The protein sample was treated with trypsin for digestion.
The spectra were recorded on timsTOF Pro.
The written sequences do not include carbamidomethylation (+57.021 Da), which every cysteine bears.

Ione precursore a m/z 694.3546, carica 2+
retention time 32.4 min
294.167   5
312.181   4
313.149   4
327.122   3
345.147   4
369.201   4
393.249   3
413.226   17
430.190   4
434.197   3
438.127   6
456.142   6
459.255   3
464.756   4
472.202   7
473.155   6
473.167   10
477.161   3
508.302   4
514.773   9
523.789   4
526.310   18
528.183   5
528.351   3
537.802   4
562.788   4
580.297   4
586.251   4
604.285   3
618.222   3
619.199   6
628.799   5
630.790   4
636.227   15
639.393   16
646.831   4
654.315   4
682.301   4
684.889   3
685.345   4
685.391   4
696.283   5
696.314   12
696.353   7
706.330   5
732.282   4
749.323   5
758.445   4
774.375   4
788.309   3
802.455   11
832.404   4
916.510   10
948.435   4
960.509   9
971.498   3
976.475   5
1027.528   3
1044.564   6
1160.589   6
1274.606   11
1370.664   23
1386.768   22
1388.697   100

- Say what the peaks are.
  y2+ 312.18 | y3+ 413.23 | y4+ 526.31 | y5+ 639.39 | y6+ 802.46 | y7+ 916.51 | y8+ 1044.56 | y9++ 580.30 | y10+ 1274.61 | b4+ 472.20 | b5+ 586.25 | b6+ 749.32 | y2-H2O+ 294.17 | y4-H2O+ 508.30 | y8-NH3+ 1027.53 | y10-H2O++ 628.80 | b6-NH3+ 732.28 | prec-H2O++ 685.35

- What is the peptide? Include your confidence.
  IDDQNYIITHR
Probability: 99%

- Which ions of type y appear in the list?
  y2, y3, y4, y5, y6, y7, y8, y9 and y10.

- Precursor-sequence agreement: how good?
  +3.9 ppm, based on a calculated m/z of 694.3519.

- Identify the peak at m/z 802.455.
  The peak at m/z 802.455 comes from y6+, that is, the last 6 residues (YIITHR), charge 1+.

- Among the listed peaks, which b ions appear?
  b4, b5 and b6.